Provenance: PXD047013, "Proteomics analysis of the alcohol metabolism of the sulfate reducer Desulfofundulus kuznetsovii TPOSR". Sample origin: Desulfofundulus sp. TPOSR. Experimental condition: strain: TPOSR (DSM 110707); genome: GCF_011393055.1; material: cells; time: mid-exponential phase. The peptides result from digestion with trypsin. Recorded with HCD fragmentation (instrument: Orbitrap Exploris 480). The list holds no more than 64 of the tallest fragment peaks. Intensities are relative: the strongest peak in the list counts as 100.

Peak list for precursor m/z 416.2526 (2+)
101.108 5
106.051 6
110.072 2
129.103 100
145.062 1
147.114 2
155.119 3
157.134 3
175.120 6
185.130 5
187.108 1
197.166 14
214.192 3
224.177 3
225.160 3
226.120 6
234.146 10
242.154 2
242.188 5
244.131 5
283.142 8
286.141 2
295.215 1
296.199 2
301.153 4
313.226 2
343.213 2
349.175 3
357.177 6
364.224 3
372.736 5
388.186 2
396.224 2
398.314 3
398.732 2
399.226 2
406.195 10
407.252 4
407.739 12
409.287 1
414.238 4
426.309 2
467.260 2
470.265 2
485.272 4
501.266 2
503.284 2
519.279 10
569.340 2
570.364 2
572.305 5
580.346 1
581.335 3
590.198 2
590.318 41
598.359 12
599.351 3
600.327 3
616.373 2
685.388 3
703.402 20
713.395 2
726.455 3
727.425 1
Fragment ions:
* 101.11 = a(1)
* 129.10 = y(1)-H2O
* 147.11 = y(1)
* 214.19 = a(2)
* 224.18 = b(2)-H2O
* 225.16 = b(2)-NH3
* 234.15 = y(2)
* 242.19 = b(2)
* 286.14 = int(LGD)
* 357.18 = int(LGDA)
* 396.22 = b(4)-H2O
* 407.74 = precursor-NH3 2+
* 414.24 = b(4)
* 467.26 = b(5)-H2O
* 485.27 = b(5)
* 570.36 = a(6)
* 572.31 = y(6)-H2O
* 580.35 = b(6)-H2O
* 581.34 = b(6)-NH3
* 590.32 = y(6)
* 598.36 = b(6)
* 685.39 = b(7)
* 703.40 = y(7)
Likeliest peptide: KLGDALSK
Conf.: almost certain, 99%
PTMs: none; Monoisotopic mass: 830.4862 Da; Matched intensity: 63%; Cleavages seen: 6 of 7; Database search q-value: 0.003; Observed mass: 830.491 Da; Peptide ends: one end was not made by the enzyme; Order taken from the database: G3-D4